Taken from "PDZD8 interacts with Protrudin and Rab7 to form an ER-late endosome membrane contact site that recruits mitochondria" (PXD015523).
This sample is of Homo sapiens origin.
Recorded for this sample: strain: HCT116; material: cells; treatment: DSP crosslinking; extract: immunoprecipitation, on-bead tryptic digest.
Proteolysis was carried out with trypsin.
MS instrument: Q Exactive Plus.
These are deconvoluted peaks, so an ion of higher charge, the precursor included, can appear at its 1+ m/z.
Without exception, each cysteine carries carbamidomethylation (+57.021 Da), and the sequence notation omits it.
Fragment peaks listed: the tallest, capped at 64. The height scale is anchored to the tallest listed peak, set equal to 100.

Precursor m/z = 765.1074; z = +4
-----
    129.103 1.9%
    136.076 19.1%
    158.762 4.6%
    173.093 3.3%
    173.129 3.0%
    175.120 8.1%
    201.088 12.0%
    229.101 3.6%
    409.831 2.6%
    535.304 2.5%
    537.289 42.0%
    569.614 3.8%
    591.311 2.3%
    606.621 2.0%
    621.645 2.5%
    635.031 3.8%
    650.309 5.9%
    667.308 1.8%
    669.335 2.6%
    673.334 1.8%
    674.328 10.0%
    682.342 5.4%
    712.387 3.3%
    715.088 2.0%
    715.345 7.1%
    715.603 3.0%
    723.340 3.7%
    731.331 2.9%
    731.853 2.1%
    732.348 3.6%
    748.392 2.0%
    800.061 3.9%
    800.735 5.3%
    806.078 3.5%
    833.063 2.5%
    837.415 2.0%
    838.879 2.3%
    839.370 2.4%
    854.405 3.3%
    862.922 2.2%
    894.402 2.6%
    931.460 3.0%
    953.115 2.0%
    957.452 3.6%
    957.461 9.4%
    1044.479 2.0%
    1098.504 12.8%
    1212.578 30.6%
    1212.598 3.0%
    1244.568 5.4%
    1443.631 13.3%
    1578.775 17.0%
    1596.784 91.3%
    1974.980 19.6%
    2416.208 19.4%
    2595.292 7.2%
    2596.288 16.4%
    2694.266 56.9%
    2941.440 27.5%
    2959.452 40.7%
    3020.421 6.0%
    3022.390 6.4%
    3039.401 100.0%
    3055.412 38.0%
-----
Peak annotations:
y15 1596.784
y24 2694.266
y11 1212.578
y18 1974.980
y22 2416.208
Y immonium 136.076
y15-H2O 1578.775
y24-H3PO4 2596.288
b12-H2O 1443.631
y10-NH3 1098.504
b2 201.088
y24^4 674.328
y1 175.120
y12^2 650.309
b12-H3PO4^2 682.342
y6 723.340
y8 957.452
y22^3 806.078
a2 173.093
y16-NH3^2 854.405
y17^2 931.460
b12^2 731.331
y16^2 862.922
y25^3 953.115
y25^4 715.088
y9 1044.479
b11^2 667.308
Best match: EAYPT[Phospho]PTKDLHQPSLSPASPHSQGFER (probable, 90%)
Modifications: phosphorylation on T5
Chemical formula: C131H198N37O46P
Error: -0.8 ppm
Intensity explained: 50%
Bonds covered: 13 of 26
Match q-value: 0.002
From protein: Oxysterol-binding protein-related protein 8 (OSBPL8, Q9BZF1)
Location: 50-76
Order not fixed by the main ion series: E1-A2, P4-T5, P6-D9, P13-L15, P17-A18, P20-H21, S22-E26